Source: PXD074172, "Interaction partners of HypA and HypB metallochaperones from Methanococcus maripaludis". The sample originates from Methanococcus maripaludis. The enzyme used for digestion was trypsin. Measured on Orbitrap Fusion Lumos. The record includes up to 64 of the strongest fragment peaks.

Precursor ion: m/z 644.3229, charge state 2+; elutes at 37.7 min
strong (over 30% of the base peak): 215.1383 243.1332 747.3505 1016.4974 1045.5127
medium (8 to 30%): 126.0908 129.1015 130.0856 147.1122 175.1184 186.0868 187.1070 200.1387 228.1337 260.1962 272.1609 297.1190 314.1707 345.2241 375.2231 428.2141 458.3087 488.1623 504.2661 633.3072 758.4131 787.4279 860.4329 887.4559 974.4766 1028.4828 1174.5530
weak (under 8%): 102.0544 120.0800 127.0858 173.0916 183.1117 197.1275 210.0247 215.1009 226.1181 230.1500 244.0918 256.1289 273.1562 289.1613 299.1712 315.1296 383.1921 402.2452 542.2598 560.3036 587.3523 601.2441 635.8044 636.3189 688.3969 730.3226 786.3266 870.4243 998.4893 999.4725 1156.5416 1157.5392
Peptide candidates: {"IEANLNEEDIK": "99%"}
Elemental formula: C54H90N14O22 | Intensity explained: 70% | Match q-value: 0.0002 | Order taken from the database: none
What each peak is: {"102.0544": "Imm-E", "129.1015": "y1-18", "130.0856": "y1-17", "147.1122": "y1", "186.0868": "int AN", "200.1387": "int NL-28", "215.1383": "a2", "228.1337": "int NL", "243.1332": "b2", "244.0918": "int NE", "260.1962": "y2", "297.1190": "int EAN-18", "299.1712": "int ANL", "314.1707": "b3", "315.1296": "int EAN", "375.2231": "y3", "428.2141": "b4", "488.1623": "int NEED", "504.2661": "y4", "633.3072": "y5", "635.8044": "prec-17^2", "730.3226": "y6-17", "747.3505": "y6", "860.4329": "y7", "974.4766": "y8", "1028.4828": "y9-17", "1045.5127": "y9", "1156.5416": "y10-18", "1157.5392": "y10-17", "1174.5530": "y10"}